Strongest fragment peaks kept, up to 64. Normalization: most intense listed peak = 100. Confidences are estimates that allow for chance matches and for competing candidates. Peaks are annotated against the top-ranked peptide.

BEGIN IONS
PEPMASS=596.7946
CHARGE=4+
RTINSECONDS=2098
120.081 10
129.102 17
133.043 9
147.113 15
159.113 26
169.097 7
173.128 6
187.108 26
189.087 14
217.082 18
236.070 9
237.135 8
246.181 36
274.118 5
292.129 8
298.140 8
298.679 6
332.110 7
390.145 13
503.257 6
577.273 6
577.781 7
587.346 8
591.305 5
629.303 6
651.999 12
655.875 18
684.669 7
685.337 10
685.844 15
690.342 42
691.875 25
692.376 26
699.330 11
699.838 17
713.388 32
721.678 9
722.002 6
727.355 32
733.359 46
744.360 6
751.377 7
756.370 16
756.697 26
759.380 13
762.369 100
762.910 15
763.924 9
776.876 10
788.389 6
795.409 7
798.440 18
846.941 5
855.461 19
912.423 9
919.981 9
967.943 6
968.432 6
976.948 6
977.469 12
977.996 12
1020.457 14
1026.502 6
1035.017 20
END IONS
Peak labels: 147.113 y1+ +K, 246.181 y2+ +V, 587.346 y10++, 655.875 y11++ +H, 713.388 y12++ +D, 798.440 y14++ +AV, 855.461 y15++ +N, 919.981 y16++ +E, 651.999 y17+++ +D, 1035.017 y18++ +D, 690.342 y18+++, 733.359 y19+++ +E, 762.369 y20+++ +S, 187.108 b2+ +VS, 129.102 y1-H2O+, 846.941 y15-NH3++, 1026.502 y18-NH3++, 169.097 b2-H2O+, 298.140 b3-H2O+, 159.113 a2+, 189.087 SE-CO internal, 217.082 SE internal, 332.110 SED internal
Top candidate: VSEDDENAVDHSSERIILEVK - firm
PTMs: none; Molecular formula: C99H162N28O40; Error: -0.4 ppm; Intensity explained: 54%; Measured neutral mass: 2383.149 Da

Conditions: The sample: run type: standard. Spectra were acquired by HCD fragmentation. No biological sample was used; the peptides were synthesised.